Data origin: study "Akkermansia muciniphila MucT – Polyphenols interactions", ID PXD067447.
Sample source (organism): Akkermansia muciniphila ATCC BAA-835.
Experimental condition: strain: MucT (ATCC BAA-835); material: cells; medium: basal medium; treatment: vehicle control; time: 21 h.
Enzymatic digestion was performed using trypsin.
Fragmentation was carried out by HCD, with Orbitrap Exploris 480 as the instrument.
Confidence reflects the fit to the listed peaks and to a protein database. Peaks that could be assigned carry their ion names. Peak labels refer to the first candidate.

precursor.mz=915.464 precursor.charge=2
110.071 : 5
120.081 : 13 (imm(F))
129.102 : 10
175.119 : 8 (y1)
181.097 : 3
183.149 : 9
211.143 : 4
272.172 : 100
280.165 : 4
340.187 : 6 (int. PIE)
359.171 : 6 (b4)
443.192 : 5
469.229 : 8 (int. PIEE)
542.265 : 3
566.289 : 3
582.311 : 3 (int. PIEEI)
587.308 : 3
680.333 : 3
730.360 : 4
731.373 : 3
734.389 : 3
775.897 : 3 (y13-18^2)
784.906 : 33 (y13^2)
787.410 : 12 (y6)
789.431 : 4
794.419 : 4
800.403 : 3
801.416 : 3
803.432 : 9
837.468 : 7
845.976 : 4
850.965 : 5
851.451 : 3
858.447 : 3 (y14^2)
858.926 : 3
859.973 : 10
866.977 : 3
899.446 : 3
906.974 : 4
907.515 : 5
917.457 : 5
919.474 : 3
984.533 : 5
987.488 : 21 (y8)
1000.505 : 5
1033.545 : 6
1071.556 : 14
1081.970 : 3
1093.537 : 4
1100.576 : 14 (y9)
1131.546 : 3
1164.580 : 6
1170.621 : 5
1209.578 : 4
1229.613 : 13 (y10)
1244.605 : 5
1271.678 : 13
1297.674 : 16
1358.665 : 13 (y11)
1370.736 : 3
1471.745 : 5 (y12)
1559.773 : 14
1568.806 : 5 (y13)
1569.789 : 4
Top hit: GGFPIEEIAEGTYKYR
Probability correct: 0.90
Other contenders: n/a
Molecular formula: C84H124N20O26
Theoretical neutral mass: 1828.8996 Da
Share of listed intensity explained: 32%
From protein: Vitamin B12-dependent ribonucleotide reductase (Amuc_1970, B2UNR7)
Position in protein: 509-524
Species: Akkermansia muciniphila
Residues whose order the peaks leave open: A9-E10, G11-Y15
Likely also present: FDPTVTVSFHLTVDPR (2+, m/z 915.97): y2 272.172, y8 984.533, y9 1071.556, b10 1131.546, y10 1170.621, y11 1271.678, y12 1370.736, b14 1559.773